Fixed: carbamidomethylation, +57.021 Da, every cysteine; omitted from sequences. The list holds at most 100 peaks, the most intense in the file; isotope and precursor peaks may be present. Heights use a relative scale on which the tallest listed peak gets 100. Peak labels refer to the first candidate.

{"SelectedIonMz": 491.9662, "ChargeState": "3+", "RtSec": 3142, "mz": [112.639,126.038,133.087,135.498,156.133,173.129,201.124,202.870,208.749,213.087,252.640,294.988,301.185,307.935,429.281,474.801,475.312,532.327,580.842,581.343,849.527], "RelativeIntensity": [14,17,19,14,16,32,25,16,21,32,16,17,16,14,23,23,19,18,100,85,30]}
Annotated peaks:
- 301.185: y3 +GPK
- 429.281: y4 +K
- 849.527: y8
- 474.801: y9(2+) +V
- 580.842: y11(2+) +PD
- 201.124: b2 +IS
- 173.129: a2
- 213.087: PD internal
- 581.343: y11(2+) isotope
Hits:
1) ISIPDVGLHLKGPK: 0.90
Modifications: none; Formula: C68H116N18O18; Theoretical neutral mass: 1472.8715 Da; Precursor error: +3.6 ppm; Cleavages seen: 6 of 13; Source protein: Neuroblast differentiation-associated protein AHNAK (AHNAK, Q09666); Location: 1451-1464

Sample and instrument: The biological material was derived from Homo sapiens. Recorded for this sample: run type: fraction series; material: kidney cortex biopsy, pooled; fraction: gel slice 01. The digest was prepared with trypsin. Instrument for these spectra: Q Exactive HF.